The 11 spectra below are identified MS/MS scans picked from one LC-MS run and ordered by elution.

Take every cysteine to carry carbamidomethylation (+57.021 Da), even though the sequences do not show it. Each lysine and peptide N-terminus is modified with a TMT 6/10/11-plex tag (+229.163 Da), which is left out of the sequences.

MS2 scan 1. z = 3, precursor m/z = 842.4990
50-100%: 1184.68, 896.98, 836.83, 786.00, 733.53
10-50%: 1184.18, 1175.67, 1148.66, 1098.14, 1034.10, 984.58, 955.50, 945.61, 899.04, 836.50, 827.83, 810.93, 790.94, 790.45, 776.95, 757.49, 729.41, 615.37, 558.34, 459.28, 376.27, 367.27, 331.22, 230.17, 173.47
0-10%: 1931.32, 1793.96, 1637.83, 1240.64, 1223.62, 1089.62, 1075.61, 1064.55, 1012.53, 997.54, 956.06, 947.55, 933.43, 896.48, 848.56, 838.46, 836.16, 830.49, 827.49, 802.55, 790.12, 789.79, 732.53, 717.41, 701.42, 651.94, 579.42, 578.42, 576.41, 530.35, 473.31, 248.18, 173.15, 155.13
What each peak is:
| m/z | ion |
|---|---|
| 376.27 | y1 |
| 733.53 | y2 |
| 367.27 | y2^2 |
| 848.56 | y3 |
| 945.61 | y4 |
| 473.31 | y4^2 |
| 651.94 | y5^2 |
| 757.49 | y7^2 |
| 786.00 | y8^2 |
| 899.04 | y10^2 |
| 956.06 | y11^2 |
| 984.58 | y12^2 |
| 1034.10 | y13^2 |
| 1098.14 | y14^2 |
| 331.22 | b1 |
| 459.28 | b2 |
| 558.34 | b3 |
| 615.37 | b4 |
| 729.41 | b5 |
| 955.50 | b7 |
| 1012.53 | b8 |
| 1223.62 | b10 |
| 790.94 | b11^2 |
| 896.98 | b13^2 |
| 1075.61 | b14^2 |
| 947.55 | y11-NH3^2 |
| 1089.62 | y14-NH3^2 |
| 530.35 | a3 |
| 701.42 | a5 |
| 836.50 | precursor-H2O^3 |
| 836.83 | precursor-NH3^3 |
| 230.17 | intact tag |
First choice: TQVGNPEGPNKPN[Deamidated]KK (0.99)
Theoretical neutral mass: 2524.4785 Da | Bonds covered: 12 of 14 | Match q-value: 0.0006

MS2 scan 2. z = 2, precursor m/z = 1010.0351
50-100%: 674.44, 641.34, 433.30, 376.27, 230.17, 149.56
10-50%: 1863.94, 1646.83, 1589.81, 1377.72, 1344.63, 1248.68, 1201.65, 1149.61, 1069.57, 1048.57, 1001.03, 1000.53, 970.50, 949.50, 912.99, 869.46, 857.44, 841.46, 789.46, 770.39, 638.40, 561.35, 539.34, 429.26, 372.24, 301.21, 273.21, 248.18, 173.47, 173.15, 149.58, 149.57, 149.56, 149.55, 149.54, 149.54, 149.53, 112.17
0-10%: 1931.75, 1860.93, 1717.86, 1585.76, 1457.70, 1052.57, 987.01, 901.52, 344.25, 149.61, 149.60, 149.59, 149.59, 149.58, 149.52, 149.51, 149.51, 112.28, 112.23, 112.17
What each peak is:
| m/z | ion |
|---|---|
| 376.27 | y1 |
| 433.30 | y2 |
| 561.35 | y3 |
| 674.44 | y4 |
| 789.46 | y5 |
| 949.50 | y6 |
| 1048.57 | y7 |
| 1149.61 | y8 |
| 1248.68 | y9 |
| 1377.72 | y10 |
| 1589.81 | y12 |
| 1646.83 | y13 |
| 1717.86 | y14 |
| 301.21 | b1 |
| 372.24 | b2 |
| 429.26 | b3 |
| 641.34 | b5 |
| 770.39 | b6 |
| 869.46 | b7 |
| 970.50 | b8 |
| 1069.57 | b9 |
| 1344.63 | b11 |
| 1457.70 | b12 |
| 1585.76 | b13 |
| 273.21 | a1 |
| 344.25 | a2 |
| 841.46 | a7 |
| 1000.53 | precursor-H2O^2 |
| 1001.03 | precursor-NH3^2 |
| 230.17 | intact tag |
First choice: AAGPDEVTVCDLQGK isolated at M+1 (0.99)
Theoretical neutral mass: 2017.0556 Da | Bonds covered: 13 of 14 | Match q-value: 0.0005

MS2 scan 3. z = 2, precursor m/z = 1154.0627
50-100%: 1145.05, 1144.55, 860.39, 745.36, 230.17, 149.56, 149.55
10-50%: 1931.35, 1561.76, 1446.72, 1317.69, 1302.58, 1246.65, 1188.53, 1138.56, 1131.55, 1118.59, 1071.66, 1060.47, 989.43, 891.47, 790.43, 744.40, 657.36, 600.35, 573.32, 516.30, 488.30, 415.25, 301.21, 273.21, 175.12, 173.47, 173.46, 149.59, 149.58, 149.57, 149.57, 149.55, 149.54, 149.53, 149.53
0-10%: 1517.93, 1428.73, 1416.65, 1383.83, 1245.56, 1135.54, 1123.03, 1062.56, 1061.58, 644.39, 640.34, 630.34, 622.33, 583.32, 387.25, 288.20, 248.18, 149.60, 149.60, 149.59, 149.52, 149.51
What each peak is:
| m/z | ion |
|---|---|
| 175.12 | y1 |
| 288.20 | y2 |
| 600.35 | y6 |
| 657.36 | y7 |
| 744.40 | y8 |
| 891.47 | y9 |
| 1061.58 | y11 |
| 1118.59 | y12 |
| 1246.65 | y13 |
| 1317.69 | y14 |
| 1446.72 | y15 |
| 1561.76 | y16 |
| 301.21 | b1 |
| 415.25 | b2 |
| 516.30 | b3 |
| 573.32 | b4 |
| 630.34 | b5 |
| 745.36 | b6 |
| 860.39 | b7 |
| 989.43 | b8 |
| 1060.47 | b9 |
| 1188.53 | b10 |
| 1245.56 | b11 |
| 1302.58 | b12 |
| 583.32 | y6-NH3 |
| 640.34 | y7-NH3 |
| 273.21 | a1 |
| 387.25 | a2 |
| 488.30 | a3 |
| 1144.55 | precursor-H2O^2 |
| 1145.05 | precursor-NH3^2 |
| 230.17 | intact tag |
First choice: ANTGGDDEAQGGLFSGPGGTLR isolated at M+1 (0.99)
Theoretical neutral mass: 2305.1138 Da | Bonds covered: 18 of 21 | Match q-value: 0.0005

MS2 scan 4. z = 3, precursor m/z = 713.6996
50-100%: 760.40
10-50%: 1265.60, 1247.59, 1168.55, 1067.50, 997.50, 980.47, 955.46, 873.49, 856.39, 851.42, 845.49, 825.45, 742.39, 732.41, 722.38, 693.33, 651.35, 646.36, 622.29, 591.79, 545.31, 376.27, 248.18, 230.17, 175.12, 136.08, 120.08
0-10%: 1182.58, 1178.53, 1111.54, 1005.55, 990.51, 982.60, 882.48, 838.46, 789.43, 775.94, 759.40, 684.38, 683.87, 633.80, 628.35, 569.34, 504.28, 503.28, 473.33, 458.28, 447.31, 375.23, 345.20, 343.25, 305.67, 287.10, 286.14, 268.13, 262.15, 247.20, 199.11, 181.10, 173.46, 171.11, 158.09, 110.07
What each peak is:
| m/z | ion |
|---|---|
| 175.12 | y1 |
| 262.15 | y2 |
| 375.23 | y3 |
| 504.28 | y4 |
| 651.35 | y5 |
| 722.38 | y6 |
| 851.42 | y7 |
| 980.47 | y8 |
| 1067.50 | y9 |
| 1168.55 | y10 |
| 1265.60 | y11 |
| 345.20 | b1 |
| 458.28 | b2 |
| 545.31 | b3 |
| 646.36 | b4 |
| 760.40 | b5 |
| 873.49 | b6 |
| 158.09 | y1-NH3 |
| 1247.59 | y11-H2O |
| 628.35 | b4-H2O |
| 742.39 | b5-H2O |
| 732.41 | a5 |
| 845.49 | a6 |
| 171.11 | internal-PT-CO |
| 181.10 | internal-PT-H2O |
| 199.11 | internal-PT |
| 268.13 | internal-PTS-H2O |
| 286.14 | internal-PTS |
| 120.08 | Imm-F |
| 230.17 | intact tag |
First choice: DISTNLPTSEEAFELSR isolated at M+1 (0.99)
Theoretical neutral mass: 2137.0742 Da | Bonds covered: 16 of 16 | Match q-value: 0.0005

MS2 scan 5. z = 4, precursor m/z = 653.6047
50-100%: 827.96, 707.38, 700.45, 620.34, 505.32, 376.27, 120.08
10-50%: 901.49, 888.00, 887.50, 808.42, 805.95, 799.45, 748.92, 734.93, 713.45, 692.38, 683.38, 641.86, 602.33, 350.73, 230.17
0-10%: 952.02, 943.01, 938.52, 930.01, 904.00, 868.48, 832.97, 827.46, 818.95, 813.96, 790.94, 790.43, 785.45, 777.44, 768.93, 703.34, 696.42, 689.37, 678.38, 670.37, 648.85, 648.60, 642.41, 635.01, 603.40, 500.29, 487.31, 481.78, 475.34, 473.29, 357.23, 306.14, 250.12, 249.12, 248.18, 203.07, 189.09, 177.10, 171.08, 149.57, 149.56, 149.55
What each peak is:
| m/z | ion |
|---|---|
| 376.27 | y1 |
| 505.32 | y2 |
| 620.34 | y3 |
| 707.38 | y4 |
| 808.42 | y5 |
| 473.29 | b3 |
| 602.33 | b4 |
| 500.29 | b7^2 |
| 641.86 | b9^2 |
| 692.38 | b10^2 |
| 748.92 | b11^2 |
| 799.45 | b12^2 |
| 827.96 | b13^2 |
| 901.49 | b14^2 |
| 952.02 | b15^2 |
| 487.31 | y2-H2O |
| 689.37 | y4-H2O |
| 683.38 | b10-H2O^2 |
| 818.95 | b13-H2O^2 |
| 943.01 | b15-H2O^2 |
| 648.60 | precursor-H2O^4 |
| 648.85 | precursor-NH3^4 |
| 171.08 | internal-TS-H2O |
| 189.09 | internal-TS |
| 203.07 | internal-SD |
| 249.12 | internal-FT |
| 306.14 | internal-TGF |
| 120.08 | Imm-F |
| 230.17 | intact tag |
First choice: SGVEIQRPWTITGFTSDEK isolated at M+2 (0.99)
Theoretical neutral mass: 2608.3903 Da | Bonds covered: 13 of 18 | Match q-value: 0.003

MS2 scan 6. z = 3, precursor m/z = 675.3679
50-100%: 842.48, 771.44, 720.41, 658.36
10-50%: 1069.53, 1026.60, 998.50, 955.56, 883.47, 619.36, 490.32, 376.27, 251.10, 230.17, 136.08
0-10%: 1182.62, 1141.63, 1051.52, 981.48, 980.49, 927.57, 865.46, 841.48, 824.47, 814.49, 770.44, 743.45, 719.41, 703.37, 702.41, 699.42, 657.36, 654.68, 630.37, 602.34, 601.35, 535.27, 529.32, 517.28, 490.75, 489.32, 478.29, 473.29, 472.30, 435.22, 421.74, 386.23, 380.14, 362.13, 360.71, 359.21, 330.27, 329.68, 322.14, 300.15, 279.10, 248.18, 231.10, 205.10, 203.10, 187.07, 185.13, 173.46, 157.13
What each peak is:
| m/z | ion |
|---|---|
| 376.27 | y1 |
| 490.32 | y2 |
| 619.36 | y3 |
| 720.41 | y4 |
| 360.71 | y4^2 |
| 883.47 | y5 |
| 998.50 | y6 |
| 1069.53 | y7 |
| 535.27 | y7^2 |
| 1182.62 | y8 |
| 359.21 | b1 |
| 472.30 | b2 |
| 529.32 | b3 |
| 658.36 | b4 |
| 771.44 | b5 |
| 842.48 | b6 |
| 955.56 | b7 |
| 1026.60 | b8 |
| 1141.63 | b9 |
| 473.29 | y2-NH3 |
| 601.35 | y3-H2O |
| 602.34 | y3-NH3 |
| 865.46 | y5-H2O |
| 980.49 | y6-H2O |
| 981.48 | y6-NH3 |
| 490.75 | y6-H2O^2 |
| 1051.52 | y7-H2O |
| 824.47 | b6-H2O |
| 630.37 | a4 |
| 743.45 | a5 |
| 814.49 | a6 |
| 927.57 | a7 |
| 157.13 | internal-LA-CO |
| 185.13 | internal-LA |
| 187.07 | internal-GE |
| 203.10 | internal-TE-CO |
| 231.10 | internal-TE |
| 251.10 | internal-N[Deamidated]Y-CO |
| 279.10 | internal-N[Deamidated]Y |
| 300.15 | internal-LGE |
| 362.13 | internal-N[Deamidated]YT-H2O |
| 380.14 | internal-N[Deamidated]YT |
| 136.08 | Imm-Y |
| 230.17 | intact tag |
First choice: ELGELALAN[Deamidated]YTENK (0.99)
Theoretical neutral mass: 2023.0879 Da | Bonds covered: 13 of 13 | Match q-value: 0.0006

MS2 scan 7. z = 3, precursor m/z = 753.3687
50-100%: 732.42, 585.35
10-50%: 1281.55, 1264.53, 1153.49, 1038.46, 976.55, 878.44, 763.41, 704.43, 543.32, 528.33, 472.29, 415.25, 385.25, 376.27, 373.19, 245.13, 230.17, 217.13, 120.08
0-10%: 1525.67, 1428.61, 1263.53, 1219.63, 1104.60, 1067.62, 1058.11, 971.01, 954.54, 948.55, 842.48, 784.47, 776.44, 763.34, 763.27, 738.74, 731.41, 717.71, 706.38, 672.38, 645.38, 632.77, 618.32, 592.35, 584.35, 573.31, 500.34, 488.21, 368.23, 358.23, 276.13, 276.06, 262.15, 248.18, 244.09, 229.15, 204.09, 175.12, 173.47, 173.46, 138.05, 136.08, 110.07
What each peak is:
| m/z | ion |
|---|---|
| 175.12 | y1 |
| 385.25 | y3 |
| 472.29 | y4 |
| 543.32 | y5 |
| 706.38 | y6 |
| 763.41 | y7 |
| 878.44 | y8 |
| 1038.46 | y9 |
| 1153.49 | y10 |
| 1281.55 | y11 |
| 1428.61 | y12 |
| 1525.67 | y13 |
| 763.34 | y13^2 |
| 358.23 | b2 |
| 415.25 | b3 |
| 528.33 | b4 |
| 585.35 | b5 |
| 732.42 | b6 |
| 976.55 | b8 |
| 1104.60 | b9 |
| 1219.63 | b10 |
| 368.23 | y3-NH3 |
| 1263.53 | y11-H2O |
| 1264.53 | y11-NH3 |
| 500.34 | a4 |
| 704.43 | a6 |
| 948.55 | a8 |
| 217.13 | internal-FP-CO |
| 244.09 | internal-QD |
| 245.13 | internal-FP |
| 276.06 | internal-DC |
| 276.13 | internal-FQ |
| 373.19 | internal-PFQ |
| 488.21 | internal-PFQD |
| 763.27 | internal-PFQDCD |
| 120.08 | Imm-F |
| 136.08 | Imm-Y |
| 230.17 | intact tag |
First choice: GAGIGFPFQDCDGYASPLR isolated at M+1 (0.99)
Theoretical neutral mass: 2256.0836 Da | Bonds covered: 16 of 18 | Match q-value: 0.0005

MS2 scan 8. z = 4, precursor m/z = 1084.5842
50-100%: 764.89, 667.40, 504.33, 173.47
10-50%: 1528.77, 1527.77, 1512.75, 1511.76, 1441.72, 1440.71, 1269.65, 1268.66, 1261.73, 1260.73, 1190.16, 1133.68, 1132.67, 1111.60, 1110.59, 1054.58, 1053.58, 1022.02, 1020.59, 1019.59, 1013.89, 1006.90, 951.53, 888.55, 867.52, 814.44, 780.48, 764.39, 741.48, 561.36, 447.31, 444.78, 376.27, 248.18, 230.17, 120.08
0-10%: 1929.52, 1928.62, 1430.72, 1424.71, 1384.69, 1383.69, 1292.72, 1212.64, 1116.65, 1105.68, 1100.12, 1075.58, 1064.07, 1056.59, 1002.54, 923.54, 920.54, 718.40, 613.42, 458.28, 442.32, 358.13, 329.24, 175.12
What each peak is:
| m/z | ion |
|---|---|
| 175.12 | y1 |
| 814.44 | y7 |
| 1430.72 | y12 |
| 1527.77 | y13 |
| 764.39 | y13^2 |
| 458.28 | b2 |
| 718.40 | b4 |
| 951.53 | b13^2 |
| 1056.59 | b15^2 |
| 1100.12 | b16^2 |
| 1929.52 | y32-H2O^2 |
| 230.17 | intact tag |
| 764.89 | y13^2+i |
| 1528.77 | y13+i |
First choice: IDM[Oxidation]LPTGLDETIKPLSPWQPVPPNEYIPEAQTLR isolated at M+2 (0.90)
Theoretical neutral mass: 4332.3121 Da | Bonds covered: 9 of 33 | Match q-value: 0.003

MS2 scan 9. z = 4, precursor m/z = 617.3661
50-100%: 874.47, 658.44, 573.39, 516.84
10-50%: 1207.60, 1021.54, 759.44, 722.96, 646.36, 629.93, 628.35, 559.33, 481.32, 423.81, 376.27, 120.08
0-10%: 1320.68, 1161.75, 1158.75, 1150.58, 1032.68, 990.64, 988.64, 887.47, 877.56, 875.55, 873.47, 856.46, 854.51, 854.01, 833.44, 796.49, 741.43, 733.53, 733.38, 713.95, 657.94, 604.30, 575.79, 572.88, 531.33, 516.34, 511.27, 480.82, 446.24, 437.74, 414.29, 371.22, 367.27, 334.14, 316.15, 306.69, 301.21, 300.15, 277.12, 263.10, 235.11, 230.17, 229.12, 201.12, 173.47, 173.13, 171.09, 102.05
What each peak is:
| m/z | ion |
|---|---|
| 376.27 | y1 |
| 733.53 | y2 |
| 367.27 | y2^2 |
| 423.81 | y3^2 |
| 481.32 | y4^2 |
| 1032.68 | y5 |
| 516.84 | y5^2 |
| 573.39 | y6^2 |
| 629.93 | y7^2 |
| 658.44 | y8^2 |
| 722.96 | y9^2 |
| 796.49 | y10^2 |
| 531.33 | y10^3 |
| 854.01 | y11^2 |
| 446.24 | b2 |
| 559.33 | b3 |
| 646.36 | b4 |
| 759.44 | b5 |
| 874.47 | b6 |
| 1021.54 | b7 |
| 1150.58 | b8 |
| 1207.60 | b9 |
| 1320.68 | b10 |
| 713.95 | y9-H2O^2 |
| 628.35 | b4-H2O |
| 741.43 | b5-H2O |
| 856.46 | b6-H2O |
| 173.13 | internal-IS-CO |
| 201.12 | internal-IS |
| 229.12 | internal-LD |
| 235.11 | internal-DF-CO |
| 263.10 | internal-DF |
| 277.12 | internal-FE |
| 300.15 | internal-EGL |
| 316.15 | internal-SLD |
| 334.14 | internal-FEG |
| 102.05 | Imm-E |
| 120.08 | Imm-F |
| 230.17 | intact tag |
| 854.51 | y11^2+i |
First choice: DTISLDFEGLIADIKK isolated at M+1 (0.99)
Theoretical neutral mass: 2464.4397 Da | Bonds covered: 14 of 15 | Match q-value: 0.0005

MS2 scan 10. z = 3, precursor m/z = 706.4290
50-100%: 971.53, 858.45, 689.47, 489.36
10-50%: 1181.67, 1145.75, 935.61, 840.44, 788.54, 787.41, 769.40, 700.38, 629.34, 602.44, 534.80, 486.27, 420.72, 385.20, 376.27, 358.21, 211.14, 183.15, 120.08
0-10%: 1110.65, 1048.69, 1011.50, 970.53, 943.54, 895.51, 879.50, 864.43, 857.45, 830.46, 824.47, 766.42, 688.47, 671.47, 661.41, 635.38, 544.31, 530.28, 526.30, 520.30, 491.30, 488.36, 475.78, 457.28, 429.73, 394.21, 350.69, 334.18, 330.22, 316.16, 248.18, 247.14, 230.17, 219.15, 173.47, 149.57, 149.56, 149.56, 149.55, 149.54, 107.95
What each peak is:
| m/z | ion |
|---|---|
| 376.27 | y1 |
| 489.36 | y2 |
| 602.44 | y3 |
| 689.47 | y4 |
| 788.54 | y5 |
| 935.61 | y6 |
| 1048.69 | y7 |
| 1145.75 | y8 |
| 530.28 | b3 |
| 629.34 | b4 |
| 700.38 | b5 |
| 787.41 | b6 |
| 858.45 | b7 |
| 971.53 | b8 |
| 1181.67 | b10 |
| 671.47 | y4-H2O |
| 769.40 | b6-H2O |
| 840.44 | b7-H2O |
| 830.46 | a7 |
| 943.54 | a8 |
| 183.15 | internal-LP-CO |
| 211.14 | internal-LP |
| 219.15 | internal-FV-CO |
| 247.14 | internal-FV |
| 316.16 | internal-FVS-H2O |
| 334.18 | internal-FVS |
| 358.21 | internal-PIF |
| 457.28 | internal-PIFV |
| 544.31 | internal-PIFVS |
| 120.08 | Imm-F |
| 230.17 | intact tag |
First choice: QGDVASALPIFVSILK isolated at M+1 (0.99)
Theoretical neutral mass: 2115.2709 Da | Bonds covered: 13 of 15 | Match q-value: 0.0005

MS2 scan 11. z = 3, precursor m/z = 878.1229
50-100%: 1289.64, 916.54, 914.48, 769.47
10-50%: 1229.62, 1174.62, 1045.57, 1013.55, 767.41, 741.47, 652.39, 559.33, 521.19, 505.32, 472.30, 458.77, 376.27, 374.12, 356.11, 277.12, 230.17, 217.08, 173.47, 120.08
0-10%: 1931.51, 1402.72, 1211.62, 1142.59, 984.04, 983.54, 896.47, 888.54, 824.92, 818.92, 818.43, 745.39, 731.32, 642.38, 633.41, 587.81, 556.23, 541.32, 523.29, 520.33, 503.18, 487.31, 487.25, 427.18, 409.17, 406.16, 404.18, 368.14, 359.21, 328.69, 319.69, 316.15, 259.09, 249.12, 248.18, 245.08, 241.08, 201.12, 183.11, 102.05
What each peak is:
| m/z | ion |
|---|---|
| 376.27 | y1 |
| 505.32 | y2 |
| 652.39 | y3 |
| 767.41 | y4 |
| 914.48 | y5 |
| 1013.55 | y6 |
| 1142.59 | y7 |
| 1229.62 | y8 |
| 359.21 | b1 |
| 472.30 | b2 |
| 559.33 | b3 |
| 769.47 | b5 |
| 916.54 | b6 |
| 1045.57 | b7 |
| 1174.62 | b8 |
| 1289.64 | b9 |
| 1402.72 | b10 |
| 487.31 | y2-H2O |
| 896.47 | y5-H2O |
| 1211.62 | y8-H2O |
| 541.32 | b3-H2O |
| 741.47 | a5 |
| 888.54 | a6 |
| 183.11 | internal-IS-H2O |
| 201.12 | internal-IS |
| 217.08 | internal-SE |
| 241.08 | internal-EE-H2O |
| 245.08 | internal-ED |
| 249.12 | internal-FE-CO |
| 259.09 | internal-EE |
| 277.12 | internal-FE |
| 316.15 | internal-DIS |
| 356.11 | internal-EED-H2O |
| 374.12 | internal-EED |
| 406.16 | internal-FEE |
| 487.25 | internal-PLFE |
| 521.19 | internal-FEED |
| 731.32 | internal-PLFEED |
| 102.05 | Imm-E |
| 120.08 | Imm-F |
| 230.17 | intact tag |
First choice: EISPLFEEDISEVFDFEK isolated at M+1 (0.99)
Theoretical neutral mass: 2630.3409 Da | Bonds covered: 16 of 17 | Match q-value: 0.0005

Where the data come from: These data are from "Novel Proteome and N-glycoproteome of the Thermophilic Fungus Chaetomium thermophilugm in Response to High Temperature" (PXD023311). Source species: Thermochaetoides thermophila. Peptides were generated by digestion with trypsin. Data were collected with HCD fragmentation on Q Exactive Plus.